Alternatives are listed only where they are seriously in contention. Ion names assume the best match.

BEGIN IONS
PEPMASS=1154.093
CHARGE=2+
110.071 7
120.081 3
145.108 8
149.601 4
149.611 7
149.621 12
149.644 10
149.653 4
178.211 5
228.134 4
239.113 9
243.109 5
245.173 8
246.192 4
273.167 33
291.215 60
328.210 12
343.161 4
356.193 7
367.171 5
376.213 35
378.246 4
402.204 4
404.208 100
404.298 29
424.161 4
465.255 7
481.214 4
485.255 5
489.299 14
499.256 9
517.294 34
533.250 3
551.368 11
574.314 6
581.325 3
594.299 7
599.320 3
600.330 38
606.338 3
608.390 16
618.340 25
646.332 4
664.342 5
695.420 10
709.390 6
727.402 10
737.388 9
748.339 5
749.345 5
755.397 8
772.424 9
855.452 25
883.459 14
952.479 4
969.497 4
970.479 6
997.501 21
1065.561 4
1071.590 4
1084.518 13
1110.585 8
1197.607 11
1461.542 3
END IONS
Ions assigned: y_1 at 291.22 | y_2 at 404.30 | y_3 at 551.37 | y_4 at 608.39 | y_5 at 695.42 | y_6 at 855.45 | y_7 at 970.48 | y_8 at 1084.52 | y_9 at 1197.61 | b_2 at 273.17 | b_3 at 404.21 | b_4 at 517.29 | b_5 at 618.34 | b_6 at 755.40 | b_7 at 883.46 | b_8 at 997.50 | b_9 at 1110.59 | b_5-H2O at 600.33 | b_6-H2O at 737.39 | a_2 at 245.17 | a_3 at 376.21 | a_4 at 489.30 | a_6 at 727.40 | internal-NI at 228.13 | internal-TH at 239.11 | internal-QN at 243.11 | internal-IND at 343.16 | internal-QNI at 356.19 | internal-THQ at 367.17 | internal-THQN at 481.21 | immonium H at 110.07 | immonium F at 120.08 | intact tag at 145.11
Candidate peptides:
1. [+144.1021]-GAMITHQNIINDC[+57.0215]SGFIK[+144.1021] | 99%
Monoisotopic mass: 2306.1755 Da | Explained intensity: 78% | Protein match: Long-chain-fatty-acid--CoA ligase 1 (Acsl1, P41216) | Protein positions: 286-303 | Residues whose order the peaks leave open: G1-A2

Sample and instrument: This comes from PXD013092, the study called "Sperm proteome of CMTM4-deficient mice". The sample was taken from Mus musculus. Conditions of this sample: material: sperm; itraq mix: Cmtm4 knockout and wild type. The proteins were cleaved with trypsin. Which instrument? Q Exactive.